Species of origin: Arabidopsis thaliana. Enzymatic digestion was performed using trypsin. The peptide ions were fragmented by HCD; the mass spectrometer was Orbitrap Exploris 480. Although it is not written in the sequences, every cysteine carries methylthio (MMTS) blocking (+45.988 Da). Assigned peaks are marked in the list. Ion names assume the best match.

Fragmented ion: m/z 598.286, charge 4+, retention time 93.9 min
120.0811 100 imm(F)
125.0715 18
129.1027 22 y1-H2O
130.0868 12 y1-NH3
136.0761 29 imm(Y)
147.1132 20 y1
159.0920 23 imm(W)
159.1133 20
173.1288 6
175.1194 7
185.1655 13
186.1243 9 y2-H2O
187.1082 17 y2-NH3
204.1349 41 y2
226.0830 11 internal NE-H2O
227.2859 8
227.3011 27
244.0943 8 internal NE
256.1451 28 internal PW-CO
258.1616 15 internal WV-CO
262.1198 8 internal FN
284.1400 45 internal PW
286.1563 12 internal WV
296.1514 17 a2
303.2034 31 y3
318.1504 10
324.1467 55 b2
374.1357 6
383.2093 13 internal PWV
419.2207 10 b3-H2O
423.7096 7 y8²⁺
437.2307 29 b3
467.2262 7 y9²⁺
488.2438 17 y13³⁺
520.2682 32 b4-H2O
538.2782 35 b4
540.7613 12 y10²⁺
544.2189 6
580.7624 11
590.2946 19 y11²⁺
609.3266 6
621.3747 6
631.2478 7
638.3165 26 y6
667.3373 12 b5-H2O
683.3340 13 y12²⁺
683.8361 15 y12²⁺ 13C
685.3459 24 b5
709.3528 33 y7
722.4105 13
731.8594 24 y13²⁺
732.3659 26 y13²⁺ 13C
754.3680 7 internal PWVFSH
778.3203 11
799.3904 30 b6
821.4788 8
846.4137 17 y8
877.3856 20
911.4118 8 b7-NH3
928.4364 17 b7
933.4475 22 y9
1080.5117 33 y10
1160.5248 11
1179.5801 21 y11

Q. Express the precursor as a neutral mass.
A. Mass (neutral) 2389.115 Da, computed as (m/z − 1.00728) × 4.

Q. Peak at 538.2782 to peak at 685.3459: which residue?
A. The interval measures 147.0677 and matches phenylalanine (F), residue mass 147.0684.

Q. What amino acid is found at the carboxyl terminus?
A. Residue: lysine (K).

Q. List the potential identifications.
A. HWITFNEPWVFSHAGYDVGK
Certainty: fairly confident

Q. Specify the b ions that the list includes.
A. b2, b3, b4, b5, b6 and b7.

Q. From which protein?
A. Beta-glucosidase 23 (BGLU23, Q9SR37), residues 197 to 216; it is shared, with other genes numbering 2.

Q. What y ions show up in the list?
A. y1, y2, y3, y6, y7, y8, y9, y10, y11, y12 and y13.